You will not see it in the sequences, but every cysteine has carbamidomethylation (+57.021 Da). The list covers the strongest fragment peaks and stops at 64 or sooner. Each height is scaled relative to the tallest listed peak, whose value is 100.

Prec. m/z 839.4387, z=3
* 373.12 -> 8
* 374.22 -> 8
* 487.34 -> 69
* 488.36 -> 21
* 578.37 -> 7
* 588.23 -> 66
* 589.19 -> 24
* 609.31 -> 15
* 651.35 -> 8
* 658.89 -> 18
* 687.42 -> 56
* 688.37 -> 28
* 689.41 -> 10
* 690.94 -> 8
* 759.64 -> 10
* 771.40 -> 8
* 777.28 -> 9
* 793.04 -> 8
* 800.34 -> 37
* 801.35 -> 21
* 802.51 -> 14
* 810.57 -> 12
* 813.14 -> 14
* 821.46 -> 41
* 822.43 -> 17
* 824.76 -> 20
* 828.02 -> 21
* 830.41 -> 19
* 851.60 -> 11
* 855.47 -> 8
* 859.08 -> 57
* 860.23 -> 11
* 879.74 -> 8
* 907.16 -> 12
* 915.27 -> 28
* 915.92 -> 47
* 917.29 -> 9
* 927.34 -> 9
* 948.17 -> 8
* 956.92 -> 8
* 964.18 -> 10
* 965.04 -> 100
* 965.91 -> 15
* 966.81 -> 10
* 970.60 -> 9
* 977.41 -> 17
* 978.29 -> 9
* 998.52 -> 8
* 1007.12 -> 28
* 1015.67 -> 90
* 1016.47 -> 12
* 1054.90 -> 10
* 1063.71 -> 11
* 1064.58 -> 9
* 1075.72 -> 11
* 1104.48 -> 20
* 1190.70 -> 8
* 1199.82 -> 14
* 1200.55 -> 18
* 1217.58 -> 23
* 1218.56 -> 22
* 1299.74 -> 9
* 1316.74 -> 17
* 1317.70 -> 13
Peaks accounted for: 373.12 = y3 +PTR, 487.34 = y4 +N, 588.23 = y5 +T, 800.34 = y7 +LV, 1200.55 = y11, 1299.74 = y12 +V, 771.40 = y14 2+ +QI, 970.60 = y18 2+, 1104.48 = b10, 1217.58 = b11 +I, 609.31 = b11 2+, 1316.74 = b12 +V, 658.89 = b12 2+, 859.08 = b16 2+, 915.92 = b17 2+ +L, 965.04 = b18 2+ +V, 1015.67 = b19 2+ +T, 1063.71 = b20-H2O 2+, 687.42 = y6 or b13 2+, 488.36 = y4 13C, 589.19 = y5 13C, 801.35 = y7 13C, 1218.56 = b11 13C, 1317.70 = b12 13C
Peptide call: FTSQIGENVQIVGDDLLVTNPTR, probability 90%
Mods: none
Formula: C109H178N30O38
Theoretical neutral mass: 2515.2918 Da
Backbone bonds with an ion: 10 of 22
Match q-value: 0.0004
Measured neutral mass: 2515.294 Da
Order not shown by the fragments: F1-I5, G6-V9, G13-L16, P21-R23

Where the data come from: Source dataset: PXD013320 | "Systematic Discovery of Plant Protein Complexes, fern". In terms of species, the sample is from Ceratopteris richardii. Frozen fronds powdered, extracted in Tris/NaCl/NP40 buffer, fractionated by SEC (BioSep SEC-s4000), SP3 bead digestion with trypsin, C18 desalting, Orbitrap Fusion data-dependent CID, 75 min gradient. Sample details: run type: fraction series; material: frond extract; extract: native extract, size exclusion chromatography. The protein sample was treated with trypsin for digestion. The instrument used was Orbitrap Fusion. The fragment scans are low resolution (about ±0.5 m/z).